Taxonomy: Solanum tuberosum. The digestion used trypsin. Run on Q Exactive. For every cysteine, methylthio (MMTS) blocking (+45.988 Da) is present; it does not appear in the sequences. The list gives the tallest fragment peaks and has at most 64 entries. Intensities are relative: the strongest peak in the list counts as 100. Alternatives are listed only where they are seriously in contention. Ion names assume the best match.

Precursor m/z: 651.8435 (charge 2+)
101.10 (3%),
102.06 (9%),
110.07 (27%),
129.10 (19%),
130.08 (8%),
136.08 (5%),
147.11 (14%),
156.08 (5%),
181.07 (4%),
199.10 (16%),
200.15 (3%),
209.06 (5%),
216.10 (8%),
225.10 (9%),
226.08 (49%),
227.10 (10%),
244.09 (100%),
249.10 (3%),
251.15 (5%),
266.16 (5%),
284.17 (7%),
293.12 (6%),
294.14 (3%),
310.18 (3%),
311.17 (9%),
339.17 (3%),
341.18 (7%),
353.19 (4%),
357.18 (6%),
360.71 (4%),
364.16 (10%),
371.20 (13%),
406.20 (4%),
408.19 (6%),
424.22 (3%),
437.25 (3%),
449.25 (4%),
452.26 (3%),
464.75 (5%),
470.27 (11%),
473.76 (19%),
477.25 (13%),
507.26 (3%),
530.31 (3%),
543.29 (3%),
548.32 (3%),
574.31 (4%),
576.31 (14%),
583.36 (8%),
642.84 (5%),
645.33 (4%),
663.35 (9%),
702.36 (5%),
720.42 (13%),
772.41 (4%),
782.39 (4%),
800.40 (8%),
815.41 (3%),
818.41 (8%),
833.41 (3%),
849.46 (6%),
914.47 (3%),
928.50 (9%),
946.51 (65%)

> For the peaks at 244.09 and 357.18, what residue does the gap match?
The residue mass of leucine or isoleucine (L/I) is 113.08, which matches the gap of 113.09.

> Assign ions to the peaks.
- a_1+, 102.06
- imm H, 110.07
- y_1-H2O+, 129.10
- y_1-NH3+, 130.08
- y_1+, 147.11
- a_2+, 216.10
- internal-SH, 225.10
- b_2-H2O+, 226.08
- internal-PE, 227.10
- b_2+, 244.09
- internal-HL, 251.15
- y_2+, 284.17
- b_3-H2O+, 339.17
- y_3-H2O+, 353.19
- b_3+, 357.18
- y_6++, 360.71
- internal-PEH, 364.16
- y_3+, 371.20
- internal-HLVS, 437.25
- y_4-H2O+, 452.26
- y_8-H2O++, 464.75
- y_4+, 470.27
- y_8++, 473.76
- internal-IPEH, 477.25
- y_9++, 530.31
- internal-PEHLV, 576.31
- y_5+, 583.36
- prec-H2O++, 642.84
- internal-PEHLVS, 663.35
- y_6+, 720.42
- b_7-H2O+, 815.41
- b_7+, 833.41
- y_7+, 849.46
- b_8-H2O+, 914.47
- y_8-H2O+, 928.50
- y_8+, 946.51

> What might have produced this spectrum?
ENIPEHLVSHK
Conf.: 99%

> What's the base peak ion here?
Ion: b_2+. m/z: 244.09. Corresponds to the first 2 residues (EN), charge 1+.